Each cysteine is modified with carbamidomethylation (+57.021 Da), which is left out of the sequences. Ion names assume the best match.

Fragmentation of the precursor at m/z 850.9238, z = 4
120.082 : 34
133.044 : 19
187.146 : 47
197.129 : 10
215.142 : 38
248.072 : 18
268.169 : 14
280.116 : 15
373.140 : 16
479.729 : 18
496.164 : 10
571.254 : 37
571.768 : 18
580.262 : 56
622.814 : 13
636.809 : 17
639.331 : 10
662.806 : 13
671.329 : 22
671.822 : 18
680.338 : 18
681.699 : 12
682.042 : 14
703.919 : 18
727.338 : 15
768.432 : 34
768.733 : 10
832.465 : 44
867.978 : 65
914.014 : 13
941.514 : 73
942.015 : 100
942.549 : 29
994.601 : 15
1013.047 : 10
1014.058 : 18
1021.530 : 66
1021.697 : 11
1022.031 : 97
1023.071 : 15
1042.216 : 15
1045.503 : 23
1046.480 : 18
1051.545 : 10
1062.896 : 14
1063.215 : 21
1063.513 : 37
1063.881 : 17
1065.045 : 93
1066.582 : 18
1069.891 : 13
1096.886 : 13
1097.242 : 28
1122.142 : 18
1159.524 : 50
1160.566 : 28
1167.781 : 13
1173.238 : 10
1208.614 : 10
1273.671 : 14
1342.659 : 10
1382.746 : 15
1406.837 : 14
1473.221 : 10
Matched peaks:
mz,ion
942.015,y16(2+) 13C
1022.031,y17(2+) 13C
1065.045,y18(2+)
941.514,y16(2+)
1021.530,y17(2+)
867.978,y15(2+)
580.262,b11(2+)
1159.524,b11
187.146,a2
832.465,y14(2+)
215.142,b2
571.254,b11-18(2+)
768.432,y13(2+)
120.082,immonium F
133.044,immonium C(cam)
479.729,b9(2+)
248.072,int SC
636.809,b12(2+)
373.140,int QED
268.169,b3-18
197.129,b2-18
Suggested sequence: LTAM[Oxidation]ATHSESNLSCFAQEDIAICRPHLAIK - 90%
Elemental formula: C144H234N42O47S3
Monoisotopic mass: 3399.6374 Da
Precursor error: +8.4 ppm
Matched intensity: 58%
Protein: Protein 4.2 (EPB42, P16452)
Species: Homo sapiens
Measured neutral mass: 3399.666 Da

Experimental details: Sampled organism(s): Homo sapiens. The proteins had been digested by trypsin. These are HCD spectra.